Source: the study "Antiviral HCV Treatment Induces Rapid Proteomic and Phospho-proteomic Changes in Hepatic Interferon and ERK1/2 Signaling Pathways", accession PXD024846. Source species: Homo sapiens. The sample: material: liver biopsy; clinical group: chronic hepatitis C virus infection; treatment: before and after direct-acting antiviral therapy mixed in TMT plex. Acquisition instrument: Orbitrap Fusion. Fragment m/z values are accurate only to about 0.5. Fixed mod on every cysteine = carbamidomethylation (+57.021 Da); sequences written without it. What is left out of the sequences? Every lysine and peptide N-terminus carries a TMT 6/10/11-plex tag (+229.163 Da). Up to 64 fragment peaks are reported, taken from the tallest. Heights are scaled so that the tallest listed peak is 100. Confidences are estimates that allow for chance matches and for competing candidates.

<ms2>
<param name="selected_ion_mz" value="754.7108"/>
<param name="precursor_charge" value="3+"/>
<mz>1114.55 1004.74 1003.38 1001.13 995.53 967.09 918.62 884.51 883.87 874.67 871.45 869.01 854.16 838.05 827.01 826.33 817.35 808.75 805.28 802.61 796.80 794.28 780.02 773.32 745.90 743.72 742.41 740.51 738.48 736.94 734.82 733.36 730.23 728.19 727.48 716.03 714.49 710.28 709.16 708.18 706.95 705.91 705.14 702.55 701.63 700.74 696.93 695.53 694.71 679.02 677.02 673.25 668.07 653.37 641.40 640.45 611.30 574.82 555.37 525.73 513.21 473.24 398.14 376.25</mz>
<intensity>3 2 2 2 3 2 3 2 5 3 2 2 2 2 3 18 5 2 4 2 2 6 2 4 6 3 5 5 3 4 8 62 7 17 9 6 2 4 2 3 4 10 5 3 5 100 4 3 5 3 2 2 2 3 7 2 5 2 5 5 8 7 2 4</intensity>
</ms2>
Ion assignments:
m/z 555.37: y_5
m/z 1114.55: y_10
m/z 826.33: y_14^2
m/z 611.30: b_3 +VS[+79.9663]D
m/z 513.21: b_3-H3PO4
m/z 995.53: b_16-H3PO4^2
m/z 700.74: y_12-H2O^2 or y_12-NH3^2
Putative peptide: VS[+79.9663]DSFFRPSVM[+15.9949]EPILGR
Assignment confidence: secure
PTMs: phosphorylation on S2 and oxidation on M11
Elemental formula: C95[13C]4H158N24[15N]O31PS
Theoretical neutral mass: 2261.1118 Da
Mass error: -0.6 ppm
Cleavages seen: 3 of 16
Protein's organism: Homo sapiens
Neutral mass: 2261.111 Da
Stretches of unproven order: V1-D3, S4-R7, P8-E12, P13-R17